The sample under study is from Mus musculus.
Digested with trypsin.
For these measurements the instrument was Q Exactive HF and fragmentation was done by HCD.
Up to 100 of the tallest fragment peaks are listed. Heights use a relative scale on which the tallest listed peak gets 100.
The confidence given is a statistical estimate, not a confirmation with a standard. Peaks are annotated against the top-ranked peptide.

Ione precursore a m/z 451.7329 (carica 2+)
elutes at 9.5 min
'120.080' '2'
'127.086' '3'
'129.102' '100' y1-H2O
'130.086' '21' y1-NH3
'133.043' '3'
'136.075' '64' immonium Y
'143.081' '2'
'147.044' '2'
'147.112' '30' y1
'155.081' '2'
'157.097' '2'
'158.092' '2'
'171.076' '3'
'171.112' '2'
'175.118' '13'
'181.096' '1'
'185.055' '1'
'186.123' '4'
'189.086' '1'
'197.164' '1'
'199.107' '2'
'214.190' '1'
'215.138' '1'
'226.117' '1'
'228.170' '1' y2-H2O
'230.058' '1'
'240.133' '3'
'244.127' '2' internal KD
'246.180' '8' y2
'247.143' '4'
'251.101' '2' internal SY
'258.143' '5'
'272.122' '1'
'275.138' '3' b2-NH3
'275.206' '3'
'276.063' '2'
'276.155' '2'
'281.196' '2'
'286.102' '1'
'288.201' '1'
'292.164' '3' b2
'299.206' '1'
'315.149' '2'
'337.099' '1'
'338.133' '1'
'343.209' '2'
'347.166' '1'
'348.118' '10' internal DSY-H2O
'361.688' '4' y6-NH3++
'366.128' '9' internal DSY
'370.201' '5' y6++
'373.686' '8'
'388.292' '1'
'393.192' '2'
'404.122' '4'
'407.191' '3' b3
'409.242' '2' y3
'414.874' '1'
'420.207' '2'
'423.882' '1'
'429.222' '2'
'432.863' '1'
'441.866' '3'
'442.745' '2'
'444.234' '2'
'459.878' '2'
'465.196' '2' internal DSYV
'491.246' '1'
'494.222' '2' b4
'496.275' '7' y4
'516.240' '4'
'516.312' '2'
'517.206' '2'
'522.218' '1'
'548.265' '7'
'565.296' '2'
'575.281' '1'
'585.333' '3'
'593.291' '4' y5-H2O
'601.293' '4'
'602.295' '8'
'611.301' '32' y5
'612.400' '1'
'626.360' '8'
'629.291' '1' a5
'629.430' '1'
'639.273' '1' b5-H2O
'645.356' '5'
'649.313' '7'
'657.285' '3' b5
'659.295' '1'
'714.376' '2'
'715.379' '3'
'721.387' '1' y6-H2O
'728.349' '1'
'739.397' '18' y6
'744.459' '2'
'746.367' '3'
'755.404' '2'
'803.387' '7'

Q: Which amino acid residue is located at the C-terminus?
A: It is lysine (K).

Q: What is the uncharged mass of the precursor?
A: Neutral mass: 901.451 Da; formula: (m/z − 1.00728) × 2.

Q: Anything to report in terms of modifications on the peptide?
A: The answer is no.

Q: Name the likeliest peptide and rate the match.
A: YKDSYVK
Match confidence: confident
Probable co-eluting peptide: VGPTGATGDK, 2+, precursor 451.73. Ions: b2 157.097, y4 420.207, y5 491.246, y6 548.265, y7 649.313, y8 746.367, y9 803.387